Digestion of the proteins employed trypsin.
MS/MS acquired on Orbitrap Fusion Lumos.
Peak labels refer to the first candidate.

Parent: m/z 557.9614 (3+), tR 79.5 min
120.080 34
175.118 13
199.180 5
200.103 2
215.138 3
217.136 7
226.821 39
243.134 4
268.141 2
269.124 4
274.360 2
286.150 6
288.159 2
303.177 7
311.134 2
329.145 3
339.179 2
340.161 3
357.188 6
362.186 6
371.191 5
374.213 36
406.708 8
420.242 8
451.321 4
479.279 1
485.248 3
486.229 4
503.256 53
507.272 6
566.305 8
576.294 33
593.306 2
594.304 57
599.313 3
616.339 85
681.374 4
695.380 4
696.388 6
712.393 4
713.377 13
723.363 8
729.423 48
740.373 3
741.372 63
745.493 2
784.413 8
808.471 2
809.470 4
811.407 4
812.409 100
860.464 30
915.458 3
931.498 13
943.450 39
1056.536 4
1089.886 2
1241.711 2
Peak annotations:
y1 +R: 175.118
y2 +Q: 303.177
y3 +A: 374.213
y4 +E: 503.256
y5 +L: 616.339
y6 +L: 729.423
y7 +M: 860.464
y8 +A: 931.498
b1 +(tmtpro)-D: 420.242
b2 +S: 507.272
b3 +S: 594.304
b4 +F: 741.372
b5 +A: 812.409
b6 +M: 943.450
b7 +L: 1056.536
y2-NH3: 286.150
y3-NH3: 357.188
y4-H2O: 485.248
y4-NH3: 486.229
y5-NH3: 599.313
y6-NH3: 712.393
b3-H2O: 576.294
b4-H2O: 723.363
a2: 479.279
a3: 566.305
a4: 713.377
a5: 784.413
a6: 915.458
internal AQ: 200.103
internal LE-CO: 215.138
internal LE: 243.134
internal EAQ-H2O: 311.134
internal EAQ: 329.145
F immonium: 120.080
Possible sequences:
* (tmtpro)-DSSFAMLLEAQR (prob. 99%)
Theoretical neutral mass: 1670.8622 Da; Error: +0.1 ppm; Matched intensity: 85%; Bond coverage: 11 of 11; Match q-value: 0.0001; Residues the ladder does not order: none